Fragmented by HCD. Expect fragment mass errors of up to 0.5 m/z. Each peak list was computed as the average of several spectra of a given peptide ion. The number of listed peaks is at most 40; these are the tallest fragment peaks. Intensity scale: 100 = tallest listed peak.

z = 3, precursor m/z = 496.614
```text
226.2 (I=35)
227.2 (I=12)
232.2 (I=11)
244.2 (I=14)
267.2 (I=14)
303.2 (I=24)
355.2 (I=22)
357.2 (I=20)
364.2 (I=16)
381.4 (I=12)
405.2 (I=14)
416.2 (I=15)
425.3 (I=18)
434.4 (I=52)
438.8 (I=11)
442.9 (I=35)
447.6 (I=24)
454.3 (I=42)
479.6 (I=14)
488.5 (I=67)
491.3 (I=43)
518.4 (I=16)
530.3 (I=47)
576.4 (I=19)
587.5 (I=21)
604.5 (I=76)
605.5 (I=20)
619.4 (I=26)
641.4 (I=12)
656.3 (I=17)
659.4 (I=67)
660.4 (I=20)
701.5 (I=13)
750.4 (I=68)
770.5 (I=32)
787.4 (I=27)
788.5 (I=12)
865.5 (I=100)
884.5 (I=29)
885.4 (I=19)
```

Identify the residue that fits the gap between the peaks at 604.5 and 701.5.
The spacing of 97.0 matches proline (P), whose residue mass is 97.1.

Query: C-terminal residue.
Arginine (R)

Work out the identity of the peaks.
604.5 [b5]; 659.4 [y5]; 530.3 [y4]; 491.3 [b4]; 442.9 [y7++]; 884.5 [y7]; 787.4 [y6]; 303.2 [y2]; 587.5 [b5-NH3]; 605.5 [b5 isotope]; 660.4 [y5 isotope]; 576.4 [a5]; 885.4 [y7 isotope]; 416.2 [y3]; 701.5 [b6]; 788.5 [y6 isotope]; 641.4 [y5-H2O]

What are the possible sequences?
KL(+6.02)NEIPQENIQR, probability 0.99

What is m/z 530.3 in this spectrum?
It is y4 at m/z 530.3: the last 4 residues (NIQR), charge 1+.

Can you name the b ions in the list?
b4, b5 and b6.